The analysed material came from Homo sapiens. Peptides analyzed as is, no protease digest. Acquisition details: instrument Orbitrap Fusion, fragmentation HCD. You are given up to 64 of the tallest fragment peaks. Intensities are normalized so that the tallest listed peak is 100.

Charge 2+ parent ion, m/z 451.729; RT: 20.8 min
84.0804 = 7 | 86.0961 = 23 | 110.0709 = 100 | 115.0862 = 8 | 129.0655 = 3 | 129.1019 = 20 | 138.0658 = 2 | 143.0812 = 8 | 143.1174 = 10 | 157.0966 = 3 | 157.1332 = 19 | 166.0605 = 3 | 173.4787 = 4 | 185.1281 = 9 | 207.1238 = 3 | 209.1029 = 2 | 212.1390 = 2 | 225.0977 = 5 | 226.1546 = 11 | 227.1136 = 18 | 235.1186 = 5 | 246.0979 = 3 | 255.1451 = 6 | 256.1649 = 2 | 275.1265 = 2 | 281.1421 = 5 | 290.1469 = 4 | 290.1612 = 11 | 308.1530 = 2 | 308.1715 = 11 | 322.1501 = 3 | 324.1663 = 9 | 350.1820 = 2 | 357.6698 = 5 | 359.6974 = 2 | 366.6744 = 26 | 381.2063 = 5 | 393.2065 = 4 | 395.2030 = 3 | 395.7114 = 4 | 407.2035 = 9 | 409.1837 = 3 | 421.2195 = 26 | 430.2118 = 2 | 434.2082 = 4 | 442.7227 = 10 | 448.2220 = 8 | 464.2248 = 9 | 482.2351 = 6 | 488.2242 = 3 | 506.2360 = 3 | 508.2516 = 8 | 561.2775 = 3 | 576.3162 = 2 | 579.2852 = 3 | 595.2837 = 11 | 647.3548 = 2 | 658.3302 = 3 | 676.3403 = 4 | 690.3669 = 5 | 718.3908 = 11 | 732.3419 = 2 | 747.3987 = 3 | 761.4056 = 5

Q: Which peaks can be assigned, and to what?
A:
mz,ion
110.0709,H immonium
421.2195,y4
366.6744,y7^2
86.0961,L/I immonium
227.1136,y2
595.2837,y6
308.1715,b3
290.1612,b3-18
442.7227,precursor-18^2
143.1174,a2
407.2035,b8^2
464.2248,b5-18
324.1663,y3
508.2516,y5
482.2351,b5
357.6698,y7-18^2
281.1421,b6-18^2
235.1186,int PH
225.0977,int HS
676.3403,b7
290.1469,b6^2
658.3302,b7-18
207.1238,int PH-28
409.1837,int HSSP
561.2775,b6-18
395.2030,b4
579.2852,b6
732.3419,y7
209.1029,y2-18

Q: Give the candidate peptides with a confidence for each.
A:
  GLHSSPPHA - 99%

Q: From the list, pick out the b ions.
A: b3, b4, b5, b6, b7 and b8.